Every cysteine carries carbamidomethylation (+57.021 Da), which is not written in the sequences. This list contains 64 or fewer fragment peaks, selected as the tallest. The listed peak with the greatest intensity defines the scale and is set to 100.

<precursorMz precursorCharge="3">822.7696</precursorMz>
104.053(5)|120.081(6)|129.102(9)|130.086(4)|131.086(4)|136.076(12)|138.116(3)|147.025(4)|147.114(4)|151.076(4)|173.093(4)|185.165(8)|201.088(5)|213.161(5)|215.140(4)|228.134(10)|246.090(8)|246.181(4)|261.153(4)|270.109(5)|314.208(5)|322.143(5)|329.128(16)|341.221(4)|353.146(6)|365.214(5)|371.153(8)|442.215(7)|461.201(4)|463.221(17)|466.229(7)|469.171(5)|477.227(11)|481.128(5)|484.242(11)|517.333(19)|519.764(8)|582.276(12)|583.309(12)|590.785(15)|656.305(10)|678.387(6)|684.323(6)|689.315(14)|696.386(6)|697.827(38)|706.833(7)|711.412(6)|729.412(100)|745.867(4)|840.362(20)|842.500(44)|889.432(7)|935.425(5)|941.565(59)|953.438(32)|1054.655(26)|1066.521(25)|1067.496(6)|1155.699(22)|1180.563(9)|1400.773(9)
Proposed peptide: YGTM[Oxidation]KENIINMTIVLPDGTIVK
Confidence: 99%
Elemental formula: C109H184N26O34S2 | Error: -1.6 ppm | Cleavages seen: 14 of 21 | Observed mass: 2465.287 Da
Peak identities:
104.053(5) [imm. M]|120.081(6) [unknown]|129.102(9) [y1-H2O]|130.086(4) [y1-NH3]|131.086(4) [unknown]|136.076(12) [imm. Y]|138.116(3) [unknown]|147.025(4) [unknown]|147.114(4) [y1]|151.076(4) [unknown]|173.093(4) [unknown]|185.165(8) [IV-CO internal]|201.088(5) [unknown]|213.161(5) [IV internal]|215.140(4) [TI internal]|228.134(10) [NI internal]|246.090(8) [NM internal]|246.181(4) [y2]|261.153(4) [unknown]|270.109(5) [PDG internal]|314.208(5) [TIV internal]|322.143(5) [b3]|329.128(16) [unknown]|341.221(4) [NII internal]|353.146(6) [unknown]|365.214(5) [y7^2]|371.153(8) [PDGT internal]|442.215(7) [unknown]|461.201(4) [unknown]|463.221(17) [unknown]|466.229(7) [unknown]|469.171(5) [b4]|477.227(11) [b8^2]|481.128(5) [unknown]|484.242(11) [PDGTI internal]|517.333(19) [y5]|519.764(8) [unknown]|582.276(12) [b10-NH3^2]|583.309(12) [PDGTIV internal]|590.785(15) [b10^2]|656.305(10) [b11^2]|678.387(6) [unknown]|684.323(6) [unknown]|689.315(14) [unknown]|696.386(6) [unknown]|697.827(38) [b12-H2O^2]|706.833(7) [b12^2]|711.412(6) [y7-H2O]|729.412(100) [y7]|745.867(4) [unknown]|840.362(20) [b7]|842.500(44) [y8]|889.432(7) [unknown]|935.425(5) [b8-H2O]|941.565(59) [y9]|953.438(32) [b8]|1054.655(26) [y10]|1066.521(25) [b9]|1067.496(6) [unknown]|1155.699(22) [y11]|1180.563(9) [b10]|1400.773(9) [y13]

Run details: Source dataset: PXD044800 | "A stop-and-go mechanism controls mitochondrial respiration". Source organism: Saccharomyces cerevisiae. Proteolysis: trypsin. What were the spectra measured on? Orbitrap Exploris 480.